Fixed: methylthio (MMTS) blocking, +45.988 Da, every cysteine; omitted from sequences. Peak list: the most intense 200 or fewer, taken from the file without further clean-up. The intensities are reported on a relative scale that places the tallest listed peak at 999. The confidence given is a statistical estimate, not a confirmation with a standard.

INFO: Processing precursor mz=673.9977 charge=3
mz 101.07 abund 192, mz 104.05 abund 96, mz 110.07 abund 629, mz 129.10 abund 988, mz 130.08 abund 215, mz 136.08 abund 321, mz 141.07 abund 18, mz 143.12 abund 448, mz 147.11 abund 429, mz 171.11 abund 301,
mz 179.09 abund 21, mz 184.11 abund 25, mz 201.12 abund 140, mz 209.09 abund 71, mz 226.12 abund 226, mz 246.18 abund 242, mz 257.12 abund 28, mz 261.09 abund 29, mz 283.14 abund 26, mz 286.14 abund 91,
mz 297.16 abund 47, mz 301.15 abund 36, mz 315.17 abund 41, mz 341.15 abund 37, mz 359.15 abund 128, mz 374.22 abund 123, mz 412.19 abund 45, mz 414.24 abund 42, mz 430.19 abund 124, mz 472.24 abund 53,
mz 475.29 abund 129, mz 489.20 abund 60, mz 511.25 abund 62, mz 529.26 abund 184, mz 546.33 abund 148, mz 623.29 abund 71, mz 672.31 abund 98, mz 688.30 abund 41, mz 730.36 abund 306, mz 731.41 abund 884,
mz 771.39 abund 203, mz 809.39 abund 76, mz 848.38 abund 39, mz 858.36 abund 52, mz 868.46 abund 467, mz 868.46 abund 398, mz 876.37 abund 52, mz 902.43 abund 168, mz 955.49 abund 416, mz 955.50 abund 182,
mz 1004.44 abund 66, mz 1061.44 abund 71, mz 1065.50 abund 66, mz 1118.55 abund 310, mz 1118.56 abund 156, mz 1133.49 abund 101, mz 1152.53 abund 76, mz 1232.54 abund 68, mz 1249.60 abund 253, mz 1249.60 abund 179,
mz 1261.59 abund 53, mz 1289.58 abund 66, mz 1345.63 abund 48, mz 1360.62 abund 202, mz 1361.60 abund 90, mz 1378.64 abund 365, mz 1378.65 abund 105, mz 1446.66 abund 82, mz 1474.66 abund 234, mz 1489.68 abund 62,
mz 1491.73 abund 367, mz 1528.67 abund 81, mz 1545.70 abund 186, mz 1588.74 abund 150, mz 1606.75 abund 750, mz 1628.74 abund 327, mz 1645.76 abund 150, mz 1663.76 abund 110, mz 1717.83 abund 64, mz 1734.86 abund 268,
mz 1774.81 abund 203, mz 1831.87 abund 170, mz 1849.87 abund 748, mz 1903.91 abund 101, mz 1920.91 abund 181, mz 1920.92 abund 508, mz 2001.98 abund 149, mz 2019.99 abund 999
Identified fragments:
m/z 147.11: y1
m/z 246.18: y2
m/z 475.29: y4
m/z 546.33: y5
m/z 731.41: y7
m/z 868.46: y8
m/z 955.49: y9
m/z 1118.56: y10
m/z 1249.60: y11
m/z 1378.64: y12
m/z 1491.73: y13
m/z 1606.75: y14
m/z 1734.86: y15
m/z 1849.87: y16
m/z 1920.91: y17
m/z 171.11: b2
m/z 414.24: b4
m/z 529.26: b5
m/z 771.39: b7
m/z 902.43: b8
m/z 1065.50: b9
m/z 1152.53: b10
m/z 1289.58: b11
m/z 1474.66: b13
m/z 1545.70: b14
m/z 1774.81: b16
m/z 129.10: y1-H2O
m/z 130.08: y1-NH3
m/z 1360.62: y12-H2O
m/z 1361.60: y12-NH3
m/z 1588.74: y14-H2O
m/z 1717.83: y15-NH3
m/z 1831.87: y16-H2O
m/z 1903.91: y17-NH3
m/z 511.25: b5-H2O
m/z 1528.67: b14-NH3
m/z 1628.74: b15-H2O
m/z 143.12: a2
m/z 1261.59: a11
m/z 2019.99: precursor
m/z 257.12: internal GQA
m/z 261.09: internal EM
m/z 283.14: internal QAT-H2O
m/z 301.15: internal QAT
m/z 315.17: internal ADK
m/z 359.15: internal DKD
m/z 430.19: internal ADKD
m/z 472.24: internal DKDI
m/z 489.20: internal DIEM
m/z 104.05: immonium M
m/z 110.07: immonium H
m/z 136.08: immonium Y
Peptide matches:
  VADKDIEMYSHGQATQVK 99%
Modified residues: none
Elemental formula: C86H138N24O30S
Calculated mass: 2018.9731 Da
Error: -0.9 ppm
From protein: Guanylate cyclase (EOD39_8564, A0A662YZ26)
Residues: 2480-2497
Residues whose order the peaks leave open: G12-Q13, T15-Q16

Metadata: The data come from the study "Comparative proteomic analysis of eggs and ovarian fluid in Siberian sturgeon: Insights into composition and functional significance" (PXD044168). The sample derives from Acipenser baerii. Digest: trypsin. Spectra from Orbitrap Exploris 480.